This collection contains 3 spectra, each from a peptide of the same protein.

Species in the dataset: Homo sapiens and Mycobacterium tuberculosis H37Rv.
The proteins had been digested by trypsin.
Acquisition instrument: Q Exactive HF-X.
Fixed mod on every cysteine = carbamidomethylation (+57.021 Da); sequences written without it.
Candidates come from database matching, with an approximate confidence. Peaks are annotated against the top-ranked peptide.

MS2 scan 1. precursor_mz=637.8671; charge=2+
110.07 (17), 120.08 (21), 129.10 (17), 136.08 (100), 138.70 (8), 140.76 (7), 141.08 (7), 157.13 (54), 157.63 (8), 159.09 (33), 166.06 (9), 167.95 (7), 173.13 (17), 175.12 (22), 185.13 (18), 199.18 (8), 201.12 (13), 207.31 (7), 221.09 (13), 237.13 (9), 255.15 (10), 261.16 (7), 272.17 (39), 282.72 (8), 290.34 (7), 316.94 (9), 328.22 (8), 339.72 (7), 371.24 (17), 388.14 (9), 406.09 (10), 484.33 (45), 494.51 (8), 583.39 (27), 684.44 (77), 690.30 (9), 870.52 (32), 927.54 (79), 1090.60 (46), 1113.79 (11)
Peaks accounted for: 136.08 is Imm-Y; 157.13 is a2; 159.09 is Imm-W; 173.13 is int. TV-CO; 175.12 is y1; 185.13 is b2; 201.12 is int. TV; 221.09 is int. YG; 255.15 is y2-NH3; 272.17 is y2; 371.24 is y3; 484.33 is y4; 583.39 is y5; 684.44 is y6; 870.52 is y7; 927.54 is y8; 1090.60 is y9
Candidate sequences:
1) ALYGWTVLVPR	firm, 99%

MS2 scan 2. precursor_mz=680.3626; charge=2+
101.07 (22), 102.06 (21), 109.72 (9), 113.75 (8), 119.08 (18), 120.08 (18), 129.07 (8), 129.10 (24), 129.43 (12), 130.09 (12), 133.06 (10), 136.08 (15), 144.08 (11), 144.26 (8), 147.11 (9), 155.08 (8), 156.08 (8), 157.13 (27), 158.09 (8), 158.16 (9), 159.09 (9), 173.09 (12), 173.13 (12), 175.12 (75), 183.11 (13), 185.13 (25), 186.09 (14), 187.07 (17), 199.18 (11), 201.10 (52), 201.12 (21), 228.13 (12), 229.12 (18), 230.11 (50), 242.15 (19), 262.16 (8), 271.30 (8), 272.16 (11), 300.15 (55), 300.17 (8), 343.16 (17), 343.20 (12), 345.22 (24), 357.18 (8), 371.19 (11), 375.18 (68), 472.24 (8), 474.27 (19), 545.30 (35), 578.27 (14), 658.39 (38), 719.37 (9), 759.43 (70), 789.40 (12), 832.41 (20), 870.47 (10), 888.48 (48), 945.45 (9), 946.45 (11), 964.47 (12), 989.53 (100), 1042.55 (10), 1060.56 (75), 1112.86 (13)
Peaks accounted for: 102.06 is Imm-E; 155.08 is int. AT-H2O; 157.13 is int. IA-CO; 158.09 is y1-NH3; 173.09 is int. AT; 175.12 is y1; 185.13 is int. IA; 187.07 is b2; 201.12 is int. DI-CO; 229.12 is int. DI; 272.16 is a3; 300.15 is b3; 343.20 is a4; 345.22 is y3; 371.19 is b4; 472.24 is b5; 474.27 is y4; 545.30 is y5; 658.39 is y6; 759.43 is y7; 870.47 is y8-H2O; 888.48 is y8; 989.53 is y9; 1042.55 is y10-H2O; 1060.56 is y10
Candidate sequences:
1) ADIATETLAEGLR	firm, 99%

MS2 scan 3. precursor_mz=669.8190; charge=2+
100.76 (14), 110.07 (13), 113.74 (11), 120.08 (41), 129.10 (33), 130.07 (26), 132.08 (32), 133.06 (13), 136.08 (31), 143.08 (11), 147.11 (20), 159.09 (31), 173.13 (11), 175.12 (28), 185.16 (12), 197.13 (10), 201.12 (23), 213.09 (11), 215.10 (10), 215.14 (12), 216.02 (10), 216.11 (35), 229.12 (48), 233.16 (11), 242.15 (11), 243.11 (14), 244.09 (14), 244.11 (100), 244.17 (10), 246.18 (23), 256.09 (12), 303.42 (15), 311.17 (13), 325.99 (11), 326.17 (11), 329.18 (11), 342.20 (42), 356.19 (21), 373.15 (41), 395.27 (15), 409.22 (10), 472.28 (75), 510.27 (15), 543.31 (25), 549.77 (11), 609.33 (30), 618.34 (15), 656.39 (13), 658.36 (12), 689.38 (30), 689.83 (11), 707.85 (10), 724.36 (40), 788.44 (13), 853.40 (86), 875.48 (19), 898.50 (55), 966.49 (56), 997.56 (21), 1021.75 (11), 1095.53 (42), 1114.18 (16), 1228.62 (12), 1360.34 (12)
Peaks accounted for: 136.08 is Imm-Y; 159.09 is Imm-W; 175.12 is y1; 216.11 is a2; 244.11 is b2; 373.15 is b3; 409.22 is y3; 510.27 is y4; 609.33 is y5; 724.36 is y6; 853.40 is y7; 966.49 is y8; 1095.53 is y9
Candidate sequences:
1) GWEIEDVTAYR	firm, 99%
Likely interfering peptide: IDLVNQLAPEVK, 2+, precursor 669.89. Ions: 147.11 is y1; 229.12 is b2; 246.18 is y2; 342.20 is b3; 472.28 is y4; 543.31 is y5; 656.39 is y6; 898.50 is y8; 997.56 is y9

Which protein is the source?
Probable uroporphyrin-III C-methyltransferase HemD (Uroporphyrinogen III methylase) (Urogen III methylase) (SUMT) (Urogen III methylase) (UROM) (hemD, Q6MX34, Mycobacterium tuberculosis).

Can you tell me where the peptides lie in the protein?
ALYGWTVLVPR (292-302), ADIATETLAEGLR (436-448), GWEIEDVTAYR (451-461).

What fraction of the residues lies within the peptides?
They cover 35 of 565 residues (6%).